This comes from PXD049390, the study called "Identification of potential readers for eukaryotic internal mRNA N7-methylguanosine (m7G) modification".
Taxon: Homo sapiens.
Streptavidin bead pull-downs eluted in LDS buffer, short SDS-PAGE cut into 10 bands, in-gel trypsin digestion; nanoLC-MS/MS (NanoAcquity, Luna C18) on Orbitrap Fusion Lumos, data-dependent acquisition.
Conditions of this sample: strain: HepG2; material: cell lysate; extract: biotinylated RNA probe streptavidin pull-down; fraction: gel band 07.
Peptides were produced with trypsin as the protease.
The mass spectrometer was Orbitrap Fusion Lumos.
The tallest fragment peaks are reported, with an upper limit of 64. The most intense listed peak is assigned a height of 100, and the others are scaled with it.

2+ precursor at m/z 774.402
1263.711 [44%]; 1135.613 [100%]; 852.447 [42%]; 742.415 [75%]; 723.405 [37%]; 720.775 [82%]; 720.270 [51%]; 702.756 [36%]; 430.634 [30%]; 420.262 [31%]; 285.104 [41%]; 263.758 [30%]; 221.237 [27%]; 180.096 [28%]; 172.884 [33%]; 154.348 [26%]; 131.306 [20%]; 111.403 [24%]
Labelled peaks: 723.405 [y7], 852.447 [y8 +E], 1135.613 [y11 +PSV], 1263.711 [y12 +K], 285.104 [b2 +HM(ox)]
Top candidate: HM(ox)KPSVEPAPPVSR
Confidence in the match: 90%
Competing matches: none close
Explained intensity: 35%; Cleavages seen: 4 of 13; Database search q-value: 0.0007